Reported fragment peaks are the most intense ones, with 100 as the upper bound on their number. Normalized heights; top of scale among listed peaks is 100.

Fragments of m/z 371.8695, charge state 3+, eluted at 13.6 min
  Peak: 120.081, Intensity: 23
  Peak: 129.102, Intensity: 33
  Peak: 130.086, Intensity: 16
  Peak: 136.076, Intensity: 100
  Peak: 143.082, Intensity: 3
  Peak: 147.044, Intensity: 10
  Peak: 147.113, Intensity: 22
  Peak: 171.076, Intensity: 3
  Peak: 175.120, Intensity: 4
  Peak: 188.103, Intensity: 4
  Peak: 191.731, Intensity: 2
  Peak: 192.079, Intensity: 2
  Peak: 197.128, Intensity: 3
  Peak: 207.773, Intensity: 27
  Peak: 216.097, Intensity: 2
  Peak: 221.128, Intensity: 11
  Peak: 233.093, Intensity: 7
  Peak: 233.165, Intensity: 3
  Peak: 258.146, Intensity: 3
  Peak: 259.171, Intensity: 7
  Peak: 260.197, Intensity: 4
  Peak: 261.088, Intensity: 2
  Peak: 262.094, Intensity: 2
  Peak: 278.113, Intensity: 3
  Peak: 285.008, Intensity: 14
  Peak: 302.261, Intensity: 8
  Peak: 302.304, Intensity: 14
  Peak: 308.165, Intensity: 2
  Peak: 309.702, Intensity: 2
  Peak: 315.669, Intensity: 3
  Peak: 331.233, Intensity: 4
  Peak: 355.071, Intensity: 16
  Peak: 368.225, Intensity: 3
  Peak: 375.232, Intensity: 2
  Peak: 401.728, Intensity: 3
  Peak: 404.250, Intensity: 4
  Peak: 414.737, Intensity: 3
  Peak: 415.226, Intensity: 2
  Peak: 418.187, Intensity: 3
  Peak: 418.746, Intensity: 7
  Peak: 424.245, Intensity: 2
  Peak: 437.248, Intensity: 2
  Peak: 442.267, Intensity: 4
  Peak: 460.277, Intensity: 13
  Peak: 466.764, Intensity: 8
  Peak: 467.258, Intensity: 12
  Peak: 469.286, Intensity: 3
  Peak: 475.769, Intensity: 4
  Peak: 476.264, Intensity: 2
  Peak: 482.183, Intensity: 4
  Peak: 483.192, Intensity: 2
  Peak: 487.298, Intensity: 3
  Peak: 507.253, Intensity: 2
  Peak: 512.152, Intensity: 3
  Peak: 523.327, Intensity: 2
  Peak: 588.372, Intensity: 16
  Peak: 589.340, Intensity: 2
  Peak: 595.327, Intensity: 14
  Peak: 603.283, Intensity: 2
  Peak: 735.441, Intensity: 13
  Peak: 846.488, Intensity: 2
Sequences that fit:
  YNTFKEALK (prob. 99%)
Chemical formula: C52H80N12O15
Backbone bonds with an ion: 8 of 8
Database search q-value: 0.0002
Source protein: Carbonic anhydrase 3 (CA3, P07451)
Position in protein: 127-135
Species: Homo sapiens
Stretches of unproven order: none
Explained peaks:
ion	m/z
y1	147.11
y2	260.20
y3	331.23
y4	460.28
y5	588.37
y6	735.44
y6^2+	368.23
y7^2+	418.75
y8^2+	475.77
b2	278.11
y1-18	129.10
y1-17	130.09
y4-18	442.27
y8-18^2+	466.76
y8-17^2+	467.26
b2-17	261.09
int NT-28	188.10
int NT	216.10
int KE	258.15
imm F	120.08
imm Y	136.08

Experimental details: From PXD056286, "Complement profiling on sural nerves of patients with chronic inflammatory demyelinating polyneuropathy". The biological source of the sample is Homo sapiens. Recorded for this sample: material: sural nerve. Protease for the digest: trypsin. The instrument in this experiment was Q Exactive HF; ions were fragmented by HCD.